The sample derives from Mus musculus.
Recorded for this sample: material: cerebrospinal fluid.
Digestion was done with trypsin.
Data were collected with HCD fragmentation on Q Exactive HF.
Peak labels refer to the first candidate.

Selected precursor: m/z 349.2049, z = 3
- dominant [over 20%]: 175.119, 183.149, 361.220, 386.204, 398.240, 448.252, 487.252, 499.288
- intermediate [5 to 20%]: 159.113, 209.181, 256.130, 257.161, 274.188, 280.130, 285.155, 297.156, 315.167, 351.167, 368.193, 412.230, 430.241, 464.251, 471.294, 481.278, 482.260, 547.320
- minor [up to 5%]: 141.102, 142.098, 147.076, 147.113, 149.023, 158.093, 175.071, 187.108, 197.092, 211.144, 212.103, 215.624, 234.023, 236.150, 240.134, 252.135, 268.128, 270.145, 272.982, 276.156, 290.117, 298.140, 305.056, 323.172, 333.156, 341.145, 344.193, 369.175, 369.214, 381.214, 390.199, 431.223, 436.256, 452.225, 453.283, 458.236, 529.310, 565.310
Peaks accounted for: y1 +R at 175.119, y2 +V at 274.188, y3 +S at 361.220, y4 +S at 448.252, y5 +V at 547.320, b2 +(+57.02)-EK at 315.167, b3 +A at 386.204, b4 +L at 499.288, y1-NH3 at 158.093, y2-NH3 at 257.161, y3-NH3 at 344.193, y4-H2O at 430.241, y4-NH3 at 431.223, y4-H2O^2+ at 215.624, y5-H2O at 529.310, b2-H2O at 297.156, b2-NH3 at 298.140, b3-H2O at 368.193, b3-NH3 at 369.175, b4-H2O at 481.278, b4-NH3 at 482.260, a4 at 471.294, internal SS-CO at 147.076, internal VS-CO at 159.113, internal SS at 175.071, internal VS at 187.108
Best candidate: (+57.02)-EKALVSSVR (confidence 65%); or EK(+57.02)ALVSSVR (confidence 10%); or anything else (confidence 25%)
The peaks do not settle the modification site.
Observed mass: 1044.593 Da